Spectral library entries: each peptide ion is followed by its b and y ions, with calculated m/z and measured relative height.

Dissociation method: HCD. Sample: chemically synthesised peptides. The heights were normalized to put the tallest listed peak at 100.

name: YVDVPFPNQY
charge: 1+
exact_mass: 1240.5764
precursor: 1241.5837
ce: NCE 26
mz_values: [263.139, 310.140, 378.166, 424.183, 477.234, 521.235, 574.287, 668.304, 721.356, 765.357, 818.408, 864.425, 932.451, 979.452, 1060.510, 1078.520]
intensity_values: [1, 4, 6, 1, 6, 74, 4, 4, 7, 100, 1, 5, 2, 2, 4, 1]
annotation: ["b2", "y2", "b3", "y3", "b4", "y4", "b5", "y5", "b6", "y6", "b7", "y7", "b8", "y8", "b9", "y9"]

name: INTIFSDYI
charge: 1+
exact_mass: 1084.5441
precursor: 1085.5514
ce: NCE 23
mz_values: [228.134, 329.182, 442.266, 589.334, 644.293, 676.366, 757.377, 791.393, 858.424, 954.457]
intensity_values: [8, 45, 35, 47, 82, 7, 15, 83, 19, 100]
annotation: ["b2", "b3", "b4", "b5", "y5", "b6", "y6", "b7", "y7", "b8"]

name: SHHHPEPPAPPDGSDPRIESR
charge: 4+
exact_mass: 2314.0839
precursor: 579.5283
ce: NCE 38
mz_values: [167.077, 175.119, 225.098, 250.112, 262.151, 298.638, 307.144, 330.693, 362.157, 363.159, 379.219, 391.194, 411.686, 460.212, 495.731, 499.216, 504.278, 508.760, 566.273, 606.299, 614.799, 663.326, 698.844, 725.311, 747.371, 757.432, 795.897, 822.364, 990.454, 1016.512]
intensity_values: [1, 4, 7, 1, 13, 1, 1, 1, 10, 5, 100, 1, 8, 2, 2, 15, 3, 5, 1, 1, 7, 10, 2, 8, 4, 10, 1, 1, 3, 1]
annotation: ["b4^3", "y1", "b2", "b4^2", "y2", "b5^2", "b8^3", "y5^2", "b3", "b6^2", "y6^2", "y3", "b7^2", "b8^2", "b9^2", "b4", "y4", "y9^2", "y10^2", "y17^3", "y11^2", "y12^2", "y13^2", "b6", "y14^2", "y6", "y15^2", "b7", "b9", "y9"]

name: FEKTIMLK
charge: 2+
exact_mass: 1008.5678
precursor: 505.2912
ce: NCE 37
mz_values: [147.113, 260.197, 277.118, 310.176, 367.236, 391.237, 405.213, 431.757, 504.321, 506.261, 605.369, 619.345, 733.464, 750.385, 862.507]
intensity_values: [100, 48, 25, 1, 8, 53, 7, 3, 26, 15, 54, 10, 57, 12, 21]
annotation: ["y1", "y2", "b2", "b5^2", "y6^2", "y3", "b3", "y7^2", "y4", "b4", "y5", "b5", "y6", "b6", "y7"]

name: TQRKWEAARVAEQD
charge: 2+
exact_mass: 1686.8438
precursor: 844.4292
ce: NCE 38
mz_values: [230.114, 262.103, 386.215, 564.307, 713.881, 729.876, 777.910, 829.432, 859.427, 971.506, 988.469, 1174.549, 1302.644]
intensity_values: [50, 28, 37, 74, 97, 32, 70, 38, 59, 26, 61, 100, 73]
annotation: ["b2", "y2", "b3", "b9^2", "b12^2", "y12^2", "b13^2", "b6", "y8", "b8", "y9", "y10", "y11"]